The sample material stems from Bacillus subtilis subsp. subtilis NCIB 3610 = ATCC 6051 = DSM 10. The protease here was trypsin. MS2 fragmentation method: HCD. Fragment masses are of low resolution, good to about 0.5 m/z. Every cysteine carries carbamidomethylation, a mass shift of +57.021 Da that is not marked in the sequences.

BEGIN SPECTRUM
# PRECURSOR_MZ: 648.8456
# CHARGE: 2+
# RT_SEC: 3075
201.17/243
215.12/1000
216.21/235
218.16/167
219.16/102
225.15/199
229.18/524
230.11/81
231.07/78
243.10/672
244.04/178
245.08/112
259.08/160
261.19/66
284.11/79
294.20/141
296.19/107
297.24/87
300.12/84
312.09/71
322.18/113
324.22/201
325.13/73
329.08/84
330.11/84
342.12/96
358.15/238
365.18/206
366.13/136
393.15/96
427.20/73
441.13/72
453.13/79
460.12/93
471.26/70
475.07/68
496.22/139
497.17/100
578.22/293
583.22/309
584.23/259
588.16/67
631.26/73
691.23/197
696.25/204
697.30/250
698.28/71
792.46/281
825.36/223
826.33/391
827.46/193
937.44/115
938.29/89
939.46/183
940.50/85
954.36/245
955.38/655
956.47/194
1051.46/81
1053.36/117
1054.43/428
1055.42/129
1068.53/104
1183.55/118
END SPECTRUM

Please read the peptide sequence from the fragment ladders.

For precursor m/z 648.8456 and charge 2+: neutral mass 1295.677 Da.

y ions read from the C-terminal end; the starting point is water plus a proton (19.018):
y2 294.20: +275.18 = a gap that fits C(+57.02) + D, or F + K/Q, or K/Q + M(+15.99) (order open)
y3 393.15: +98.95 = V
y5 578.22: +185.07 = a gap that fits A + N, or G + K/Q (order open)
y6 691.23: +113.01 = L/I
y7 792.46: +101.23 = T
y8 939.46: +147.00 = F
y9 1068.53: +129.07 = E
y10 1183.55: +115.02 = D
Remainder from the last y ion to MH+: 113.13 = L/I

Reading the b ions from the N-terminus, with a proton (1.007) as the start:
b2 229.18: +228.17 = a gap that fits D + L/I, or E + V, or M + P, or N + N (order open)
b3 358.15: +128.97 = E

From these steps alone: LDEFTL[185.07]V[275.18]. L is written for L/I.

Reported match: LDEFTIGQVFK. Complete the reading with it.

GQ accounts for the 185.07 gap (calc. 185.080).
FK accounts for the 275.18 gap (calc. 275.163).
The peptide's calculated mass is 1295.676 Da.

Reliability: 99%
Assignments: 294.20 [y2]; 393.15 [y3]; 578.22 [y5]; 691.23 [y6]; 792.46 [y7]; 939.46 [y8]; 1068.53 [y9]; 1183.55 [y10]; 229.18 [b2]; 358.15 [b3]; 1051.46 [y9-NH3]; 583.22 [y10-H2O++]; 588.16 [b5-H2O]; 201.17 [a2]; 940.50 [y8 iso1]